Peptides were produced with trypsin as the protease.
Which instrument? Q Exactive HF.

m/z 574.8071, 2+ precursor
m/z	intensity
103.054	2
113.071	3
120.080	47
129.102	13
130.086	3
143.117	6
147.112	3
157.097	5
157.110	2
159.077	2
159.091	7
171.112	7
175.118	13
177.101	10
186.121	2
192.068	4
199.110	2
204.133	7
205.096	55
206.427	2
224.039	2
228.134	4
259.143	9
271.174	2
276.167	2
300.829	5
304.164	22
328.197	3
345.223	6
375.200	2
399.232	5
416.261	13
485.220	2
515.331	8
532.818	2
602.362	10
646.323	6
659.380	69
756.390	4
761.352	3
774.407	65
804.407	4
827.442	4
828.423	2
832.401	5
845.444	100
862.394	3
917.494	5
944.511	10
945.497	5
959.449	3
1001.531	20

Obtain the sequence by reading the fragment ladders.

Converting the precursor at m/z 574.8071 (2+) to neutral mass gives 1147.600 Da.

y ions, from the C-terminus, starting at water plus a proton (19.018):
y1 175.118: +156.100 = R
y3 345.223: +170.105 = a gap that could be A + V, or G + L/I
y4 416.261: +71.038 = A
y5 515.331: +99.070 = V
y6 602.362: +87.031 = S
y7 659.380: +57.018 = G
y8 774.407: +115.027 = D
y9 845.444: +71.037 = A
y10 944.511: +99.067 = V
y11 1001.531: +57.020 = G
Interval from the last y ion to the full peptide (MH+): 147.08 = F

The b-ion series, read from the N-terminus, with a start of 1.007 (one proton):
b2 205.096: +204.089 = a gap that could be F + G
b3 304.164: +99.068 = V
b4 375.200: +71.036 = A

These steps get as far as FGVADGSVA[gap 170.105]R, leaving the gaps open.

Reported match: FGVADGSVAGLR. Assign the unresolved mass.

The gap of 170.105 is GL, calculated 170.106.
Peptide mass: 1147.599 Da (calculated).

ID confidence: firm, 99%
What each peak is: 175.118: y1 +R | 345.223: y3 +GL | 416.261: y4 +A | 515.331: y5 +V | 602.362: y6 +S | 659.380: y7 +G | 774.407: y8 +D | 845.444: y9 +A | 944.511: y10 +V | 1001.531: y11 +G | 205.096: b2 +FG | 304.164: b3 +V | 375.200: b4 +A | 157.110: y1-H2O | 271.174: y2-NH3 | 328.197: y3-NH3 | 399.232: y4-NH3 | 756.390: y8-H2O | 828.423: y9-NH3 | 177.101: a2 | 276.167: a3 | 129.102: internal GV-CO | 143.117: internal VA-CO | 157.097: internal GV | 171.112: internal VA | 228.134: internal GVA | 120.080: F immonium